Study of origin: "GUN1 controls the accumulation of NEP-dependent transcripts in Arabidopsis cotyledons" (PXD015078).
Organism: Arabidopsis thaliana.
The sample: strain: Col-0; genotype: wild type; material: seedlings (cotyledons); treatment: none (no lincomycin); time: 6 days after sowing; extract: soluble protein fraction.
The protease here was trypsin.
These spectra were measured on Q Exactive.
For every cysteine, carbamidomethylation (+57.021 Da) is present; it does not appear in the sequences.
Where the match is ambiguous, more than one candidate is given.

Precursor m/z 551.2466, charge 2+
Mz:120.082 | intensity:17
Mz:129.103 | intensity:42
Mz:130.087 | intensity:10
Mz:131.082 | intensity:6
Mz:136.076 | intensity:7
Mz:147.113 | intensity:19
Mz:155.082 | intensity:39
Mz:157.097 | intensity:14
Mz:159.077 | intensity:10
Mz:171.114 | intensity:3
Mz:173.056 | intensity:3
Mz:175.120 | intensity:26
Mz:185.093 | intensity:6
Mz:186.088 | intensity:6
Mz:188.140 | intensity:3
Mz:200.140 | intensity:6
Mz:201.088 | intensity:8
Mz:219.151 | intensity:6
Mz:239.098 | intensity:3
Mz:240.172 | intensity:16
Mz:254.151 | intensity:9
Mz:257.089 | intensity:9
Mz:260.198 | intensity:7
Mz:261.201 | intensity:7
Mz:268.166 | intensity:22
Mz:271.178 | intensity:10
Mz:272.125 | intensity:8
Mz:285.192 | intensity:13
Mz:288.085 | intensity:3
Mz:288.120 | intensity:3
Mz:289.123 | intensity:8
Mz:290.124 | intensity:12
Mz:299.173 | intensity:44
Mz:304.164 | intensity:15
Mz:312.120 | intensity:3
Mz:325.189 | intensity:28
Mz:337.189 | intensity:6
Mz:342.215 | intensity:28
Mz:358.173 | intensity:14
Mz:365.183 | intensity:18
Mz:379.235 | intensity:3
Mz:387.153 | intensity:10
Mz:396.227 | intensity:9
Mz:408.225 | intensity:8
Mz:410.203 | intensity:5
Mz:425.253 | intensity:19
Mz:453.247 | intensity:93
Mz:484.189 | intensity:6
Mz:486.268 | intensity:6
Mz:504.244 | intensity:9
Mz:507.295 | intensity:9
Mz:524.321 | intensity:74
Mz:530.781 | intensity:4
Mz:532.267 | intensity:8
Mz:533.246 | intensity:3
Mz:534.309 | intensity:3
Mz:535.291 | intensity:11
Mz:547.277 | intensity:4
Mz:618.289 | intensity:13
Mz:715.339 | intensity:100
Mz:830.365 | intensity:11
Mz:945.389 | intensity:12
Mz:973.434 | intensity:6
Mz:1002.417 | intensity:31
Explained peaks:
a2	129.103
b2	157.097
y1	175.120
b3	272.125
int GDD	288.085
y2	304.164
y6(2+)	358.173
b4	387.153
y4	504.244
y5	618.289
y6	715.339
y7	830.365
y8	945.389
y9	1002.417
Peptide: VGDDPNAEER (99%)
Mods: none
Molecular formula: C43H68N14O20
Monoisotopic mass: 1100.4734 Da
Share of listed intensity explained: 32%
Bonds covered: 8 of 9